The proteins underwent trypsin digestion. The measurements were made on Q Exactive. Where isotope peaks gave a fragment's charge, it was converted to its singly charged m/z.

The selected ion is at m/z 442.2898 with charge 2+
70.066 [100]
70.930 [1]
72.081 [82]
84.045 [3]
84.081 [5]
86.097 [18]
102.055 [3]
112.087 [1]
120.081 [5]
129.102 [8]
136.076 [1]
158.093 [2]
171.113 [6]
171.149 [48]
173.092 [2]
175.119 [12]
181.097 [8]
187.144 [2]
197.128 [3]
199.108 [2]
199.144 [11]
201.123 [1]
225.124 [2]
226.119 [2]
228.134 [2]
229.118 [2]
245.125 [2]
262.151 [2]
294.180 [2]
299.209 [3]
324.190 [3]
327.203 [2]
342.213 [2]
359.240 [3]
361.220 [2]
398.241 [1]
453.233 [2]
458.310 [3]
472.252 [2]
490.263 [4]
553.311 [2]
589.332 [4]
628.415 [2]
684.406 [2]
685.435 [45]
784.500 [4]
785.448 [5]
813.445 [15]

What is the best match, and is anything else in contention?
1. VVGGLVALR - near certain

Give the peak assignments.
mz,ion
175.119,y1
359.240,y3
458.310,y4
628.415,y6
685.435,y7
784.500,y8
199.144,b2
158.093,y1-NH3
342.213,y3-NH3
171.149,a2
171.113,int GL
228.134,int GGL
327.203,int VGGL
72.081,imm V
86.097,imm L/I
112.087,imm R-NH3

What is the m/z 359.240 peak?
What appears at m/z 359.240 is y3, namely the last 3 residues (ALR), charge 1+.

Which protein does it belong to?
Coagulation factor XII (F12, P00748), residues 373 to 381.

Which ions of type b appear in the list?
b2.

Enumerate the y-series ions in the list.
y1, y3, y4, y6, y7 and y8.